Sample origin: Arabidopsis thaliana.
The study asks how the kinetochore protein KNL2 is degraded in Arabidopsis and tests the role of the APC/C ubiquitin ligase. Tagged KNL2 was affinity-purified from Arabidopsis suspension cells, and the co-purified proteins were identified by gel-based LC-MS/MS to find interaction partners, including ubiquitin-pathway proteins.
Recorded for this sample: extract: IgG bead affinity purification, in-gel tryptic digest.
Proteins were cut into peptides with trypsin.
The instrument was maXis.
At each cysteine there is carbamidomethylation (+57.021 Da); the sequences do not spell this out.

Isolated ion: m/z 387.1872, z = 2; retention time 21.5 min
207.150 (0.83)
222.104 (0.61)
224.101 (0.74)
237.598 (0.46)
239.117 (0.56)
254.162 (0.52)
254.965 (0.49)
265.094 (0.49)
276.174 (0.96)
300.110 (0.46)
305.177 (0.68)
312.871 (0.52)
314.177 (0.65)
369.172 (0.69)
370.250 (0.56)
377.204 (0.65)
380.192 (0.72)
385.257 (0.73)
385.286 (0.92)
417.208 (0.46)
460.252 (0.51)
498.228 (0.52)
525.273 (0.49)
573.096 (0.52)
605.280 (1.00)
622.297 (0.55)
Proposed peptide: APAEEEK (confidence 90%)
PTMs: none | Elemental formula: C32H52N8O14 | Calculated monoisotopic mass: 772.3603 Da | Mass error: -0.6 ppm | Share of listed intensity explained: 14% | Cleavages seen: 3 of 6 | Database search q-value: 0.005 | Source protein: Histone H2B.3 (At2g28720, Q9SI96) | Taxon: Arabidopsis thaliana | Residues whose order the peaks leave open: A1-P2, A3-E4, E6-K7
Identified fragments: y5 = 605.280 | b4 = 369.172 | b5 = 498.228